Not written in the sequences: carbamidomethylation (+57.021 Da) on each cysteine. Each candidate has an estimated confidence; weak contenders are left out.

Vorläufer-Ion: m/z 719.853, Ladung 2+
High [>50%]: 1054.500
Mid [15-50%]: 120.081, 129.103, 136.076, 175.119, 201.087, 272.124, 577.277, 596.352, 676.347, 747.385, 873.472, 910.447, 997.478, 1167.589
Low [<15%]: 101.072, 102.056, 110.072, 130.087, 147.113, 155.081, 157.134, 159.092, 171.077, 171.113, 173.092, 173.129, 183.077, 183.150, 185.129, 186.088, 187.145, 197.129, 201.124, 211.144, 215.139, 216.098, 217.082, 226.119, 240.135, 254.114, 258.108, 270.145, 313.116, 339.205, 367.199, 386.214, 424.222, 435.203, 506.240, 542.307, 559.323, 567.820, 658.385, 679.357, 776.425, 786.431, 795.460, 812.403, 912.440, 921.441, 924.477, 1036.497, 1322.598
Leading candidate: EAALGSYAVAAMER
Reliability: 0.99
PTMs: none
Formula: C61H99N17O21S
Theoretical neutral mass: 1437.6922 Da
Bond coverage: 11 of 13
Observed mass: 1437.691 Da
Order taken from the database: E1-A2, M12-E13
Explained peaks:
y1: 175.12
y3: 435.20
y4: 506.24
y5: 577.28
y6: 676.35
y7: 747.39
y8: 910.45
y9: 997.48
y10: 1054.50
y11: 1167.59
b2: 201.09
b3: 272.12
y10-H2O: 1036.50
b2-H2O: 183.08
b3-H2O: 254.11
b4-H2O: 367.20
b5-H2O: 424.22
a1: 102.06
a2: 173.09
AL-CO internal: 157.13
LG internal: 171.11
AL internal: 185.13
imm Y: 136.08

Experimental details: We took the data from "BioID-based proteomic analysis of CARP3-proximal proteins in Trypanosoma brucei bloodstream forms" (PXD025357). Sample species: Trypanosoma brucei. Experimental condition: material: cells; time: bloodstream form. Proteins were cut into peptides with trypsin. Spectrometer: Q Exactive. Processing: isotope clusters collapsed and converted to charge 1; other peaks left as measured.